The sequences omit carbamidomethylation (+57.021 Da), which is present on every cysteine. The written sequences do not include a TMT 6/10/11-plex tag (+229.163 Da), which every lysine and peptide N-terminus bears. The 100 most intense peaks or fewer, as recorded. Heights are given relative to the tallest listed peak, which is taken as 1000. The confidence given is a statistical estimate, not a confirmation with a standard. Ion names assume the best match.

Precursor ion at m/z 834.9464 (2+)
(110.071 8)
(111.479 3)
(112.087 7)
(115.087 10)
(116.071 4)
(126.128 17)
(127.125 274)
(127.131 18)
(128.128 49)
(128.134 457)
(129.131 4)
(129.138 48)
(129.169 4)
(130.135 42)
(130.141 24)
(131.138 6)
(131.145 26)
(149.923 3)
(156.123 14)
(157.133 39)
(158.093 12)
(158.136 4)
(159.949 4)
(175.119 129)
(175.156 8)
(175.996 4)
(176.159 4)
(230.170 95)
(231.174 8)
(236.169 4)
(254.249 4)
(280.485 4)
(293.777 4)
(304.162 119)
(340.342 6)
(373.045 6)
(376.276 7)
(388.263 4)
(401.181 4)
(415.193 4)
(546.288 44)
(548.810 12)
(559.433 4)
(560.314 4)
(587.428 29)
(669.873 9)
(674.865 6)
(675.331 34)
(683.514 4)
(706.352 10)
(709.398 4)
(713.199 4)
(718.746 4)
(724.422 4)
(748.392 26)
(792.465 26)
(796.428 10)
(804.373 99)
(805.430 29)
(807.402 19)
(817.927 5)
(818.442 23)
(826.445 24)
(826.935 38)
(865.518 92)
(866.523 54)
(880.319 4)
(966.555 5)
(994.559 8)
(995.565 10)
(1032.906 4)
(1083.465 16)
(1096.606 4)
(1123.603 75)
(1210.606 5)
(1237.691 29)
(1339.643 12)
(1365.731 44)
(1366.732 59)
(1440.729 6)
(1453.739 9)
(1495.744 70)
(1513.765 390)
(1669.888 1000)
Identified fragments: 175.12: y1, 304.16: y2, 546.29: y4, 675.33: y5, 804.37: y6, 587.43: b1, 865.52: b3, 994.56: b4, 1123.60: b5, 1365.73: b7, 158.09: y1-NH3, 415.19: y3-H2O, 559.43: a1, 112.09: immonium R-NH3, 230.17: cleaved tag, 126.13: tag reporter, 127.13: tag reporter, 127.13: tag reporter, 128.13: tag reporter, 128.13: tag reporter, 129.13: tag reporter, 129.14: tag reporter, 130.14: tag reporter, 130.14: tag reporter, 131.14: tag reporter, 131.15: tag reporter, 231.17: cleaved tag+i, 866.52: b3+i, 995.57: b4+i, 1366.73: b7+i
First choice: KYDEELEER, 0.99
Chemical formula: C67[13C]8H119N15[15N]2O25; Matched intensity: 49%; Backbone bonds with an ion: 6 of 8; Protein match: Transgelin (TAGLN, Q01995); Residues: 21-29; Species: Homo sapiens

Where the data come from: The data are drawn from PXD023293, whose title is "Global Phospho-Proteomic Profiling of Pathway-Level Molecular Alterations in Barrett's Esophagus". The sample derives from Homo sapiens. Conditions of this sample: material: esophageal biopsy; multiplexed: Barrett's esophagus, paired adjacent normal and non-Barrett's control biopsies. Peptides were produced with trypsin as the protease. The data come from Q Exactive HF-X. The peak lists were processed by MaxQuant, which moves fragments of known charge to their 1+ m/z.